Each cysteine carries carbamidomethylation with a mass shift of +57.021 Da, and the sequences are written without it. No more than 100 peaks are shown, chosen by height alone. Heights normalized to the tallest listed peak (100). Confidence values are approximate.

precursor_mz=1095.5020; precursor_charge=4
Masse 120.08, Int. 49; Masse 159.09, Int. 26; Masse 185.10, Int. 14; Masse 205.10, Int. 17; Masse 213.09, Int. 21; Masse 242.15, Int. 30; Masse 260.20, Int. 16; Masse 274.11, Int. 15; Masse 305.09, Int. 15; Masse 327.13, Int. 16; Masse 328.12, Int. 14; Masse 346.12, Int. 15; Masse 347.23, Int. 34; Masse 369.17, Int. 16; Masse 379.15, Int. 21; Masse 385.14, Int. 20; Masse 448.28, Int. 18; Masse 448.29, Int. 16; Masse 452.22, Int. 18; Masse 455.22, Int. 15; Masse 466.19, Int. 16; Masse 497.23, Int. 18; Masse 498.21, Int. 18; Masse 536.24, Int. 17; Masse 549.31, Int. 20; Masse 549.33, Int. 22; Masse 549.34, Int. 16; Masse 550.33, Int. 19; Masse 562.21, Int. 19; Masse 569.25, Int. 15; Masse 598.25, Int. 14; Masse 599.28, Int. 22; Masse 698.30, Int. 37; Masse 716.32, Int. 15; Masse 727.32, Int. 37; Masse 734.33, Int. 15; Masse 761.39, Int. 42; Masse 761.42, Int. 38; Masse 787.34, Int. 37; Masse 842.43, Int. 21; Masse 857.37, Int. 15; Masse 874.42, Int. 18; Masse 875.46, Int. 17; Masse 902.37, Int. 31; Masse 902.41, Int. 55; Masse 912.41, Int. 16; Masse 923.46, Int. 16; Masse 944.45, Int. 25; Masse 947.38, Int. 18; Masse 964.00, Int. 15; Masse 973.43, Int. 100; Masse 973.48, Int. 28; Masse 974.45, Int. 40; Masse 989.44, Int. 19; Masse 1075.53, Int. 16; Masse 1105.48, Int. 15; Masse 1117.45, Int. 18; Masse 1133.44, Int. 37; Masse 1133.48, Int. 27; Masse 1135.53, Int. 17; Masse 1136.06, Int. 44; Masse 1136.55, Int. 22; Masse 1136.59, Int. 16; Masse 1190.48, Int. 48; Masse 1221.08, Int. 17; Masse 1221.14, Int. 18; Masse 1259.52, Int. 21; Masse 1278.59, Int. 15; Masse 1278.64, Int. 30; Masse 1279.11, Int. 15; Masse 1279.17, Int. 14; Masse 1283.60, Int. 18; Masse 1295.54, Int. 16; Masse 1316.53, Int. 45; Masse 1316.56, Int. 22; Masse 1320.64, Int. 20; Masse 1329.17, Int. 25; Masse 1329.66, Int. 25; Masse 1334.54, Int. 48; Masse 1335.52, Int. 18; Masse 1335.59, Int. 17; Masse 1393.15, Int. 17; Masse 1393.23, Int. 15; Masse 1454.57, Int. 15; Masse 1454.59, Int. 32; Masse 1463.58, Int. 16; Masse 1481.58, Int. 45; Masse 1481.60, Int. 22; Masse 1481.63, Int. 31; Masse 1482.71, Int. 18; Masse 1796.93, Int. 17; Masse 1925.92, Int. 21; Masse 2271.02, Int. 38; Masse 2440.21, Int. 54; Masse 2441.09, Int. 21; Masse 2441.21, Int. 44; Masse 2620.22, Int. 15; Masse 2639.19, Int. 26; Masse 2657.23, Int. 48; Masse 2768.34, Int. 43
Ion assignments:
imm F 120.08
imm W 159.09
y2+ 260.20
internal CGS 305.09
internal NPD 327.13
b6+ 698.30
y8-NH3+ 842.43
b8+ 902.41
b17++ 912.41
b9+ 973.43
b19-H2O++ 989.44
y19-H2O++ 1075.53
b21++ 1105.48
b10+ 1133.48
y31+++ 1135.53
b11+ 1190.48
b12-H2O+ 1259.52
b13-H2O+ 1316.53
b13+ 1334.54
b14-H2O+ 1463.58
b14+ 1481.60
Peptide matches:
* WGPHGYGFACGSGFLQTDGLTEEEISASRPFYNPDTTAIK with an M+2 precursor, 50%
* WGPHGYGFACGSGFLQTDGLTEEEISASRPFYN(deam)PDTTAIK with an M+1 precursor, 35%
Observed mass: 4377.979 Da (M+2 peak)

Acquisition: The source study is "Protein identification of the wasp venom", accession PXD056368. The sample: organism: Vespa mandarinia; material: venom sac (female wasp); extract: acetone-precipitated protein, SDS-PAGE in-gel tryptic digest. The enzyme used for digestion was trypsin. The instrument in this experiment was TripleTOF 5600+.